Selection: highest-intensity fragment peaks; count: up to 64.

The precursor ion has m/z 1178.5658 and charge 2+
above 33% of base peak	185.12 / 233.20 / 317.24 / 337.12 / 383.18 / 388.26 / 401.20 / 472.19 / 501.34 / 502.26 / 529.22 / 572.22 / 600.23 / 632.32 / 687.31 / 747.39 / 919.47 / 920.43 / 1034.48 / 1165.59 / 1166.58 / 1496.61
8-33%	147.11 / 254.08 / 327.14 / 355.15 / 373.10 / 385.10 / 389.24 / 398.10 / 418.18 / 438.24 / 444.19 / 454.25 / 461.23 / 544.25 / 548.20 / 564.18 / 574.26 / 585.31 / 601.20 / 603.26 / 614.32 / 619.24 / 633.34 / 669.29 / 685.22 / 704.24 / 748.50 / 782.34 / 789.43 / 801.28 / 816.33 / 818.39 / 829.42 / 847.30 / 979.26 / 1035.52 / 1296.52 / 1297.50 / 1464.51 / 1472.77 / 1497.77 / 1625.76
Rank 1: IFPSSEAGASLMMDTADMLAAVK, very strong
Mods: none
Chemical formula: C101H166N24O34S3
Calculated monoisotopic mass: 2355.1160 Da
Error: +0.4 ppm
Cleavages seen: 13 of 22
Protein: thiosulfate sulfurtransferase (Tery_4532, Q10W62)
Protein positions: 151-173
Interpreted peaks: 919.47 -> y9, 747.39 -> y7, 233.20 -> a2, 632.32 -> y6, 388.26 -> y4, 1034.48 -> y10, 317.24 -> y3, 1165.59 -> y11, 501.34 -> y5, 1496.61 -> y14, 1497.77 -> y14 M+1, 1296.52 -> y12, 147.11 -> y1, 748.50 -> y7 M+1, 818.39 -> y8, 614.32 -> y6-H2O, 789.43 -> b8, 1035.52 -> y10 M+1, 574.26 -> y11-H2O²⁺

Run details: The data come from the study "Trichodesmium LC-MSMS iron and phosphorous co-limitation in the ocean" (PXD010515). The sample was taken from Trichodesmium erythraeum IMS101. Sample conditions: strain: IMS101. The protein sample was treated with trypsin for digestion. Instrument | Orbitrap Fusion. The fragment scans are low resolution (about ±0.5 m/z).